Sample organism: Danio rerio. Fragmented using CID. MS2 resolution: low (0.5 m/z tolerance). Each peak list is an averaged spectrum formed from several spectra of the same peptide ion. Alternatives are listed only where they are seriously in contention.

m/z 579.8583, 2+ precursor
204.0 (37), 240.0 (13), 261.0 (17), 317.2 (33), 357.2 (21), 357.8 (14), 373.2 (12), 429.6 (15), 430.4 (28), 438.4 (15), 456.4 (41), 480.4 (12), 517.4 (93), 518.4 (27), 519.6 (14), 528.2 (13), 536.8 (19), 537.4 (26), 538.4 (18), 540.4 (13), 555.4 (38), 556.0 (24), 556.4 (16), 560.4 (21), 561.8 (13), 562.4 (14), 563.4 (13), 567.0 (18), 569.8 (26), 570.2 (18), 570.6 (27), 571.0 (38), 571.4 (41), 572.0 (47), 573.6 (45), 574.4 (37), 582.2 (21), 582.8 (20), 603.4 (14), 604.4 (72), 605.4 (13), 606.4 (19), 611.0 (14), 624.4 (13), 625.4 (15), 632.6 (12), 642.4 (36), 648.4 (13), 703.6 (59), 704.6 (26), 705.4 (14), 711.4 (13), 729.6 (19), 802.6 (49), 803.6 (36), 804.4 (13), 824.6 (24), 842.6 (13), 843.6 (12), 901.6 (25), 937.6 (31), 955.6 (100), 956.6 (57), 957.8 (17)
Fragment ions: 317.2 is y3 | 430.4 is y4 | 517.4 is y5 | 604.4 is y6 | 703.6 is y7 | 802.6 is y8 | 901.6 is y9 | 357.2 is b4 | 456.4 is b5 | 555.4 is b6 | 642.4 is b7 | 729.6 is b8 | 842.6 is b9 | 955.6 is b10 | 438.4 is b5-18 | 537.4 is b6-18 | 624.4 is b7-18 | 711.4 is b8-18 | 824.6 is b9-18 | 937.6 is b10-18 | 571.0 is prec-18^2+ | 518.4 is y5 isotope | 605.4 is y6 isotope | 704.6 is y7 isotope | 956.6 is b10 isotope
Proposed peptide: GSIVVVSSLLGK
Confidence: 99%
Chemical formula: C52H95N13O16; Backbone bonds with an ion: 8 of 11; From protein: Hydroxysteroid 11-beta-dehydrogenase 1-like protein (hsd11b1l, Q6PUF3); Location: 162-173; Order taken from the database: G1-I3, G11-K12